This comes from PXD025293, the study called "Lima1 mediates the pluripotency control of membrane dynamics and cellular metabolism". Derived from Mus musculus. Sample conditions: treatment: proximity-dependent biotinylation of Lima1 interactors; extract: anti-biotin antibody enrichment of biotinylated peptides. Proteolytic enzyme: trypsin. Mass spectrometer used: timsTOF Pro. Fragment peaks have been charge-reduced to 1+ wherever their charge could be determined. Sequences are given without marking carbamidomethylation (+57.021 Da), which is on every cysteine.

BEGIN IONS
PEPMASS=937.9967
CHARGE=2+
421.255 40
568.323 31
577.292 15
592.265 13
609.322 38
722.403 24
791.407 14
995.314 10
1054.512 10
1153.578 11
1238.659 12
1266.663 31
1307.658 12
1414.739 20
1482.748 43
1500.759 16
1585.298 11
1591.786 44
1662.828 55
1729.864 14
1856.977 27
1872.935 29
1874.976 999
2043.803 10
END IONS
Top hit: VIAHFHDFSVLFSVEK
Confidence: 0.99
Mods: none; Theoretical neutral mass: 1873.9727 Da; Explained intensity: 91%; Backbone bonds with an ion: 8 of 15; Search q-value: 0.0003; Protein: VPS35 endosomal protein-sorting factor-like (Vps35l, Q8BWQ6); Position in protein: 553-568; Taxon: Mus musculus; Precursor neutral mass: 1873.979 Da; Order taken from the database: V1-I2, H6-S9, F12-S13, V14-K16
What each peak is:
421.26  b4
568.32  b5
577.29  b10^2
609.32  y5
722.40  y6
791.41  b14-H2O^2
1054.51  b9
1153.58  b10
1238.66  a11
1266.66  b11
1307.66  y11
1482.75  b13-H2O
1500.76  b13
1591.79  y13
1662.83  y14
1874.98  precursor